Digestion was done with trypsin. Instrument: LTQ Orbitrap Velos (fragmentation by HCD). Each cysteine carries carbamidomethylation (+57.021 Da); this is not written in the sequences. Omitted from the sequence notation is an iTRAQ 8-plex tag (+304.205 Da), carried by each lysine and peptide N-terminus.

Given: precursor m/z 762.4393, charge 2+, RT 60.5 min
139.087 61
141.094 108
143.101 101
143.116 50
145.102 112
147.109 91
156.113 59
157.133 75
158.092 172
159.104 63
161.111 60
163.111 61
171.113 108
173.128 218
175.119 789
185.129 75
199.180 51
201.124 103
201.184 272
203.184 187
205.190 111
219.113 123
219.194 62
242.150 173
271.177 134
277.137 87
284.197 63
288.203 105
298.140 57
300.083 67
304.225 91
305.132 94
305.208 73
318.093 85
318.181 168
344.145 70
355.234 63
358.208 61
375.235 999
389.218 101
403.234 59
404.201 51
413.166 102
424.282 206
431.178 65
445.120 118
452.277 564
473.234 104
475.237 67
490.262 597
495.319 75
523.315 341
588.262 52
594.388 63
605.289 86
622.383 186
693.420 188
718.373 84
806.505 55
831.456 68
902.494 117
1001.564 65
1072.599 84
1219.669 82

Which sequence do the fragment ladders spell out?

With m/z 762.4393 and charge 2+, the precursor has a neutral mass of 1522.864 Da.

y series, read from the C-terminus, starting from water plus a proton (19.018):
y1 175.119: +156.101 = R
y2 288.203: +113.084 = L/I
y3 375.235: +87.032 = S
y4 490.262: +115.027 = D
y5 605.289: +115.027 = D
y6 718.373: +113.084 = L/I
y7 831.456: +113.083 = L/I
y8 902.494: +71.038 = A
y9 1001.564: +99.070 = V
y10 1072.599: +71.035 = A
From the last y ion to the whole peptide (MH+): 451.27 = F with the terminal +304.21

b series (read from the N-terminus; start 1.007, a proton):
b1 452.277: +451.270 = F with the terminal +304.21
b2 523.315: +71.038 = A
b3 622.383: +99.068 = V
b4 693.420: +71.037 = A
b5 806.505: +113.085 = L/I

Peptide matched to the spectrum: FAVALLDDSIR, computed mass 1522.866 Da. The ladders do not distinguish L from I.

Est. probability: 99%
Marked peaks: internal AV-CO 143.116 | internal AL-CO 157.133 | y1-NH3 158.092 | internal AV 171.113 | internal SI-CO 173.128 | y1 175.119 | internal AL 185.129 | internal SI 201.124 | internal AVA 242.150 | y2-NH3 271.177 | internal VAL 284.197 | y2 288.203 | internal DDS-H2O 300.083 | intact tag 305.208 | internal DDS 318.093 | internal LDD 344.145 | internal AVAL 355.234 | y3-NH3 358.208 | y3 375.235 | a1 424.282 | internal LDDS 431.178 | b1 452.277 | y4-NH3 473.234 | y4 490.262 | a2 495.319 | b2 523.315 | y5-NH3 588.262 | a3 594.388 | y5 605.289 | b3 622.383 | b4 693.420 | y6 718.373 | b5 806.505 | y7 831.456 | y8 902.494 | y9 1001.564 | y10 1072.599